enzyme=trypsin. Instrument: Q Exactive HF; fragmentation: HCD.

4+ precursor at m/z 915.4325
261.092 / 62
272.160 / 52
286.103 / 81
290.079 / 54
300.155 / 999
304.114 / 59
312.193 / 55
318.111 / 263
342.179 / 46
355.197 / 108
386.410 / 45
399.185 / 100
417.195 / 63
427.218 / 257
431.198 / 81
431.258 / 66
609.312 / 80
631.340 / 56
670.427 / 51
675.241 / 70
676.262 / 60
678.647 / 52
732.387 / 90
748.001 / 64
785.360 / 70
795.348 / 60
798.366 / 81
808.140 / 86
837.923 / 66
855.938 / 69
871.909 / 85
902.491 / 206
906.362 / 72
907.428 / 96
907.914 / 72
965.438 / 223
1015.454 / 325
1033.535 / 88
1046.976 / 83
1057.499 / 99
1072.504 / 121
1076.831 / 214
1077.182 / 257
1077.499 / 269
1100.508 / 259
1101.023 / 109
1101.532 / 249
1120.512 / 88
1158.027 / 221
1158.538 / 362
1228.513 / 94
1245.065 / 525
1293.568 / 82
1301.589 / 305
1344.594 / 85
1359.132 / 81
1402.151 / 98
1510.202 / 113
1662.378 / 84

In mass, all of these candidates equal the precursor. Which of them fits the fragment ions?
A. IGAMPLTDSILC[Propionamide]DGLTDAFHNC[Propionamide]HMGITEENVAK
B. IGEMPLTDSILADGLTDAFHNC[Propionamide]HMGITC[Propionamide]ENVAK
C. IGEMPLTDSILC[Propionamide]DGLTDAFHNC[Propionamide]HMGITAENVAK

C

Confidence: 0.99
Assigned peaks:
- 300.155: b3
- 1245.065: b22++
- 1158.538: b21++ isotope
- 1015.454: y18++
- 1301.589: y23++
- 318.111: GEM internal
- 1100.508: y20++
- 427.218: PLTD internal
- 1101.532: b20++ isotope
- 1158.027: b21++
- 1076.831: b29+++
- 902.491: y9
- 1101.023: b20++
- 907.428: y16++
- 732.387: y7
- 1120.512: y30+++
- 1033.535: y10
- 871.909: y15++
- 286.103: TDS-H2O internal
- 431.198: b4
- 798.366: y14++
- 431.258: y4
- 417.195: LTDS internal
- 261.092: EM internal
- 304.114: TDS internal
- 631.340: y6
- 312.193: PLT internal
- 290.079: C[Propionamide]D internal
- 272.160: a3